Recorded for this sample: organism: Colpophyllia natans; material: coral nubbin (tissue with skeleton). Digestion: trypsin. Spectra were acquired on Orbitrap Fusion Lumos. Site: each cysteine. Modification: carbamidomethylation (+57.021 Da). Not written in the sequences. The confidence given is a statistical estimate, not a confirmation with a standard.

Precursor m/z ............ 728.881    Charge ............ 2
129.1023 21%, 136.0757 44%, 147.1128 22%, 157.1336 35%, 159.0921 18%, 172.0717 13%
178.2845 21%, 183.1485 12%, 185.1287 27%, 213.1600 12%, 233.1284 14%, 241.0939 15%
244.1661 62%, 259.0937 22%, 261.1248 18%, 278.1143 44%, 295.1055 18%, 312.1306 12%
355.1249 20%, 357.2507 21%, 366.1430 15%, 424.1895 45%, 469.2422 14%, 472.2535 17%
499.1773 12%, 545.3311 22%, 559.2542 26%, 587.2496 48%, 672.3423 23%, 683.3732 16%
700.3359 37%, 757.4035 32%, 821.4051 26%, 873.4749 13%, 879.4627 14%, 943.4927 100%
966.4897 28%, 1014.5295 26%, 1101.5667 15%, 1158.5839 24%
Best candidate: LANGSAPYYYLPK
Probability correct: 0.99
Elemental formula: C70H101N15O19; Calculated mass: 1455.7398 Da; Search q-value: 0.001; Order taken from the database: P7-Y8
Matched peaks:
y1-18: 129.1023
imm(Y): 136.0757
y1: 147.1128
a2: 157.1336
internal NG: 172.0717
b2: 185.1287
internal PY-28: 233.1284
y2: 244.1661
internal PY: 261.1248
y3: 357.2507
internal PYY: 424.1895
y7^2: 472.2535
internal PYYY: 587.2496
y12^2: 672.3423
y5: 683.3732
internal PYYYL: 700.3359
y7: 943.4927
y8: 1014.5295
y9: 1101.5667
y10: 1158.5839